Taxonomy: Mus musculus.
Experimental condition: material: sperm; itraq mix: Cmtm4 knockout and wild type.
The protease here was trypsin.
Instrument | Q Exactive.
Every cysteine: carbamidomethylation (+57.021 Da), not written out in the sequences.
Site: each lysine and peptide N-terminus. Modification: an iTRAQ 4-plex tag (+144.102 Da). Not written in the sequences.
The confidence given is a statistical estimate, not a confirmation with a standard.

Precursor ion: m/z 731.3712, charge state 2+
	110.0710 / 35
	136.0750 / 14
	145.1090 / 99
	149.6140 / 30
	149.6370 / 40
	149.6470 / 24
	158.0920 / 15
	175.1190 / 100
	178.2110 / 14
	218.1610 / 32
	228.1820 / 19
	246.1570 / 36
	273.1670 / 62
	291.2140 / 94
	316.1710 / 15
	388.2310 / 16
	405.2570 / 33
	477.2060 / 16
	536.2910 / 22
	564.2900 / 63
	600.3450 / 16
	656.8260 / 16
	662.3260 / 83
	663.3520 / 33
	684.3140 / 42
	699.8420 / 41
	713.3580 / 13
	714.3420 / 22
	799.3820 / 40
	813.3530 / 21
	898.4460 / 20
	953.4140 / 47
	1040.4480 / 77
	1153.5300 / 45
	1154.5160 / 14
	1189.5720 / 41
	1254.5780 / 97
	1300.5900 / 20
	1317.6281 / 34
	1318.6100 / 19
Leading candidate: QYQVHPAFGDR [0.99]
Chemical formula: C63[13C]3H96N19[15N]O18; Mass error: -0.3 ppm; Matched intensity: 42%; Bonds covered: 5 of 10; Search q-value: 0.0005; Protein match: Proline dehydrogenase 1, mitochondrial (Prodh, Q9WU79); Species: Mus musculus; Residues whose order the peaks leave open: Y2-Q3, P6-D10
Peak assignments: y1 = 175.1190, tag ion = 145.1090, y6 = 662.3260, b3 = 564.2900, b1 = 273.1670, y10 = 1189.5720, y7 = 799.3820, imm. H = 110.0710, b4 = 663.3520, a3 = 536.2910, y8 = 898.4460, y4-NH3 = 477.2060, y1-NH3 = 158.0920, imm. Y = 136.0750